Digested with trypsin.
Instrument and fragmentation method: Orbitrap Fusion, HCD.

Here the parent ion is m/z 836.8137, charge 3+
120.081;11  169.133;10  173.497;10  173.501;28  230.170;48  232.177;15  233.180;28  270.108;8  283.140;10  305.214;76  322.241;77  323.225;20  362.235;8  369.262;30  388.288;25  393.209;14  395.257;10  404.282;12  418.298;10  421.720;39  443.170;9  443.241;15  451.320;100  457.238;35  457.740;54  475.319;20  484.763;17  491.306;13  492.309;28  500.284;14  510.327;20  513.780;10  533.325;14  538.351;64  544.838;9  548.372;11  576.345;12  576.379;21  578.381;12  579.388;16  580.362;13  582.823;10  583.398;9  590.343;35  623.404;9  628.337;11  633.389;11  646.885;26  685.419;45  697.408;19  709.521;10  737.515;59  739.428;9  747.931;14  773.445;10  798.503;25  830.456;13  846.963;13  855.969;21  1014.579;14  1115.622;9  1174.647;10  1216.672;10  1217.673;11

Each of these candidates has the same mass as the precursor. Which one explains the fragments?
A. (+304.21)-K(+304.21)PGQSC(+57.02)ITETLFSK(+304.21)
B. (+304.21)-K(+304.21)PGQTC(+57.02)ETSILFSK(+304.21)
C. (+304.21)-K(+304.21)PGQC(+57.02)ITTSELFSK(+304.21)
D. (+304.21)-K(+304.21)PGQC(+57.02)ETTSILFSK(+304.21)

Candidate C.

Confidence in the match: 99%
Peak identities:
- y1, 451.320
- intact tag, 305.214
- y2, 538.351
- b1, 737.515
- y3, 685.419
- b5^2, 590.343
- b1^2, 369.262
- b6^2, 646.885
- y4, 798.503
- b10^2, 855.969
- b4^2, 510.327
- b7^2, 697.408
- y6, 1014.579
- b8^2, 747.931
- b10-H2O^2, 846.963
- y8 M+1, 1217.673
- imm F, 120.081
- a1, 709.521
- y8, 1216.672
- int(PGQ), 283.140
- int(PGQC(+57.02)), 443.170
- y7, 1115.622